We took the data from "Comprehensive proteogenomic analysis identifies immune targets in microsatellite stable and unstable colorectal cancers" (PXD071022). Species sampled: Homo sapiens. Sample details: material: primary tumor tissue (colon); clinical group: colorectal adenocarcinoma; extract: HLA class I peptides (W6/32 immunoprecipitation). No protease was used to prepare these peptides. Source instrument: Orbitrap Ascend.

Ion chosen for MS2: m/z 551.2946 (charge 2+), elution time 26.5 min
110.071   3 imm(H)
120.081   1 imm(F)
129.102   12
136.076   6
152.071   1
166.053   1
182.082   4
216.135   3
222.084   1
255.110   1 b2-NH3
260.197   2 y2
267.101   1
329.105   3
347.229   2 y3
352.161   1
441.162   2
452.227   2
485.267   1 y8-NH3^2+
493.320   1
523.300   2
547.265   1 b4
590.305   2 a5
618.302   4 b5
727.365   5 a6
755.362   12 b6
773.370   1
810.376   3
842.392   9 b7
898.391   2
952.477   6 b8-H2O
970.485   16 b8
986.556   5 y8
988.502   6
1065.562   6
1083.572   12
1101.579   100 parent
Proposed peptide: DRFQAHSKL
Match probability: 0.99
Mods: none | Molecular formula: C48H76N16O14 | Monoisotopic mass: 1100.5727 Da | Error: +1.8 ppm | Bond coverage: 6 of 8 | Observed mass: 1100.575 Da | Residues whose order the peaks leave open: R2-Q4